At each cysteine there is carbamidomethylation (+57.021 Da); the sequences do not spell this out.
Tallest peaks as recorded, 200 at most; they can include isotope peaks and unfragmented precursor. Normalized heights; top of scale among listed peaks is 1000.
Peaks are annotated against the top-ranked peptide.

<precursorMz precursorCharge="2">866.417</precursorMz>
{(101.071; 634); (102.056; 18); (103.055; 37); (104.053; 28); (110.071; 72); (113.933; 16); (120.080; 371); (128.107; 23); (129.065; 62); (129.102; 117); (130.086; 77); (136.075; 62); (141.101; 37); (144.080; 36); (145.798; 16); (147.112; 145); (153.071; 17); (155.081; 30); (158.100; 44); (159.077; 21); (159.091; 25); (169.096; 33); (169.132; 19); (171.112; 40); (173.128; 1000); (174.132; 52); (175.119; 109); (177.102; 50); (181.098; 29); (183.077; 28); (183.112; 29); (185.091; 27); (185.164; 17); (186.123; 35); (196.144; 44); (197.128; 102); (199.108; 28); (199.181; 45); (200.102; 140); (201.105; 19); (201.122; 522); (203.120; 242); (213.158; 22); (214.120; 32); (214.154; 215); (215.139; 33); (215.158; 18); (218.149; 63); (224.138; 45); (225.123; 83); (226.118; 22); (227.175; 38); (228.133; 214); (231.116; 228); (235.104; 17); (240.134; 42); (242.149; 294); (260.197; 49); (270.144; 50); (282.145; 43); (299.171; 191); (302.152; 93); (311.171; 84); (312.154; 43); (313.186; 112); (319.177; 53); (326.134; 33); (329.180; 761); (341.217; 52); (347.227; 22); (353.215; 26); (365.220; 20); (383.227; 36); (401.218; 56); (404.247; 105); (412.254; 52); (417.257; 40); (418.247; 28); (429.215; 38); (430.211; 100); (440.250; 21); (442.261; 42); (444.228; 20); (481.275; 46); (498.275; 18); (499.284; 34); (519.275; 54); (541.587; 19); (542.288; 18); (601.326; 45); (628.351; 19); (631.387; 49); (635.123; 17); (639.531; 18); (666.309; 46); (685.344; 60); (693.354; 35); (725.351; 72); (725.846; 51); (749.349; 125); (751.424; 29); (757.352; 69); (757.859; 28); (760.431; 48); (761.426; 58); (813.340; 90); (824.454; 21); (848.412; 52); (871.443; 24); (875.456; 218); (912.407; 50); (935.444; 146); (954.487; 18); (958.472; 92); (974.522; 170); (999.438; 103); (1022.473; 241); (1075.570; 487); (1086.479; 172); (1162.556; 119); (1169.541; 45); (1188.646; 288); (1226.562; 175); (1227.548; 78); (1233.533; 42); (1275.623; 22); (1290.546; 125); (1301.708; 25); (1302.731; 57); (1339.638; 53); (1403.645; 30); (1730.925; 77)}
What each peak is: 173.128 a2, 329.180 b3, 101.071 Q immonium, 201.122 b2, 120.080 F immonium, 1022.473 y10-CH4SO, 299.171 int. QLG, 1226.562 y12-CH4SO, 1086.479 y10, 935.444 y9-CH4SO, 147.112 y1, 1290.546 y12, 749.349 y7-CH4SO, 129.102 y1-H2O, 404.247 y4, 999.438 y9, 813.340 y7, 311.171 b3-H2O, 130.086 y1-NH3, 757.352 y14-H2O^2+, 519.275 y5, 1339.638 y13-CH4SO, 174.132 a2 M+1, 412.254 int. IQLG, 848.412 y8-CH4SO, 912.407 y8, 260.197 y2, 481.275 b5-H2O, 666.309 y6, 1169.541 y11-CH4SO, 312.154 b3-NH3, 1233.533 y11, 442.261 b4, 499.284 b5, 1403.645 y13, 183.112 b2-H2O, 757.859 y14-H2O^2+ M+1, 104.053 M immonium, 347.227 y3, 628.351 b6-H2O
Top hit: SIQLGFSSVM[Oxidation]M[Oxidation]DGSLK, high, 99%
Modifications: oxidation on M10 and oxidation on M11; Matched intensity: 51%; Bond coverage: 14 of 15; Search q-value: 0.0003

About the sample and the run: The sample was digested using trypsin. The spectra were recorded on Q Exactive. Fragments with a clear isotope pattern were recalculated as singly charged ions.